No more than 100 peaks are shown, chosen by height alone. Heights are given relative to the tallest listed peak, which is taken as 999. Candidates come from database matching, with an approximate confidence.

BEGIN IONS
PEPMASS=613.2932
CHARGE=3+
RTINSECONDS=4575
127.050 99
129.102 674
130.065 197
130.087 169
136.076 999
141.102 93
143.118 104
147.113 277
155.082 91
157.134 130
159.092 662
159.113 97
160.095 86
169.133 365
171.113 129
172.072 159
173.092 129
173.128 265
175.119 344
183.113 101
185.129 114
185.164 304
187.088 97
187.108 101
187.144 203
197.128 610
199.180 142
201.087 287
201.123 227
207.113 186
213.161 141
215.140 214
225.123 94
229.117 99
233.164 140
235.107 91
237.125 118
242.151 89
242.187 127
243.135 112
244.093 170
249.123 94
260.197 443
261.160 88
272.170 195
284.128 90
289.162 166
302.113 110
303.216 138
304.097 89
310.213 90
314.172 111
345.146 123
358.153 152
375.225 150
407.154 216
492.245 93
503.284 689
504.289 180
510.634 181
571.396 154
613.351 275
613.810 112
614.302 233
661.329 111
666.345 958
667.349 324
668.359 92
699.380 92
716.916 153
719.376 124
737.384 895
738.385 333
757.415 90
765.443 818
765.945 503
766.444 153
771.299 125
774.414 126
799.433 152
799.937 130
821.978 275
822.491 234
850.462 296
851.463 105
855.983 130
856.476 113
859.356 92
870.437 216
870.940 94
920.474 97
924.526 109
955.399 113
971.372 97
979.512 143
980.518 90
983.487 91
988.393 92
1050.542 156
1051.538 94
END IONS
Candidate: GNWEDSVAELAYGADLK 99%
Elemental formula: C81H120N20O29
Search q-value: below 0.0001
Residues whose order the peaks leave open: G1-N2, E4-V7, G13-A14
Peak identities:
- 136.076: imm Y
- 666.345: y6
- 737.384: y7
- 503.284: y5
- 129.102: y1-H2O
- 159.092: imm W
- 260.197: y2
- 738.385: y7 M+1
- 667.349: y6 M+1
- 850.462: y8
- 147.113: y1
- 407.154: int(YGAD)
- 504.289: y5 M+1
- 244.093: int(GAD)
- 130.087: y1-NH3
- 172.072: b2
- 1050.542: y10
- 358.153: b3
- 375.225: y3
- 979.512: y9
- 242.187: y2-H2O
- 771.299: b7-NH3
- 719.376: y7-H2O
- 314.172: int(AEL)
- 851.463: y8 M+1
- 971.372: b9-NH3
- 1051.538: y10 M+1
- 668.359: y6 M+2
- 859.356: b8
- 988.393: b9
- 980.518: y9 M+1
- 160.095: imm W M+1

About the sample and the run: Source organism: Maribacter sp. MAR_2009_72. Enzymatic digestion was performed using trypsin. MS2 spectra: HCD, acquired on Q Exactive HF.